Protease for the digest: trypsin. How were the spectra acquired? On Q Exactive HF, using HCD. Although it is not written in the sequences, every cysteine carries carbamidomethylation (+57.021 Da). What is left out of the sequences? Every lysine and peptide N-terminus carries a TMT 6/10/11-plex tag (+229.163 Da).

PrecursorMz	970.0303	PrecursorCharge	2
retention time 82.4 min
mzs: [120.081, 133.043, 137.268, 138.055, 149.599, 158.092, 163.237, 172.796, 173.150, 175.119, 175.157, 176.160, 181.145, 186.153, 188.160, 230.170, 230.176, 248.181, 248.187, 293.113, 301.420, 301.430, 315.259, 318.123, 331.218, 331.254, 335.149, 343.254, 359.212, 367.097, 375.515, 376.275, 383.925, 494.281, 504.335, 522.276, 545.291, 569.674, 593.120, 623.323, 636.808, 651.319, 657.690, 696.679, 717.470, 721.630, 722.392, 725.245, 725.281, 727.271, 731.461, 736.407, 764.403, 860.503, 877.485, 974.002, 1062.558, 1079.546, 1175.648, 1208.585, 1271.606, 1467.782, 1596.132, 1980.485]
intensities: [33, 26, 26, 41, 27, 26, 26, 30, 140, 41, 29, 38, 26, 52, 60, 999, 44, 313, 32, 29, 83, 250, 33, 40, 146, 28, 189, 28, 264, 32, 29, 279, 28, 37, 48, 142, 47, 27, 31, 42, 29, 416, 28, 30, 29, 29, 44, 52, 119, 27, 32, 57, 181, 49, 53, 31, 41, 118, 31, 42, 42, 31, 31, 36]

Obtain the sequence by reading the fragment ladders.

With a charge of 2+, the precursor at m/z 970.0303 amounts to 1938.046 Da as a neutral molecule.

y ladder (C-terminus first), start = water + proton (19.018):
y1 376.275: +357.257 = K(+229.16)
y2 504.335: +128.060 = Q
y4 731.461: +227.126 = a gap that may be A + R, or L/I + N, or Q + V (this step gives no order)
y5 860.503: +129.042 = E
y7 1062.558: +202.055 = a gap that may be D + S (this step gives no order)
y8 1175.648: +113.090 = L/I
Last y -> MH+ (whole peptide): 763.41 = a gap of unknown composition

b ladder, starting at 1.007 for a proton, read from the N-terminus:
b1 359.212: +358.205 = E with the terminal +229.16
b2 522.276: +163.064 = Y
b3 651.319: +129.043 = E
b4 764.403: +113.084 = L/I
b5 877.485: +113.082 = L/I
b7 1079.546: +202.061 = a gap that may be A + M, or D + S (this step gives no order)
b8 1208.585: +129.039 = E

Result: EYELL[202.061]E[227.126]QK, incomplete where a mass is shown. Each L may be isoleucine.

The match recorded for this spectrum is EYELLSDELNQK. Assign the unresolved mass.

Gap 202.061 -> SD (202.059)
Gap 227.126 -> LN (227.127)
The whole peptide comes to 1938.035 Da, against 1938.046 measured.

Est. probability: 0.99
Peak labels: 376.275 -> y1+, 504.335 -> y2+, 731.461 -> y4+, 860.503 -> y5+, 1062.558 -> y7+, 1175.648 -> y8+, 359.212 -> b1+, 522.276 -> b2+, 651.319 -> b3+, 764.403 -> b4+, 877.485 -> b5+, 1079.546 -> b7+, 1208.585 -> b8+, 331.218 -> a1+, 494.281 -> a2+, 623.323 -> a3+, 736.407 -> a4+, 230.170 -> whole tag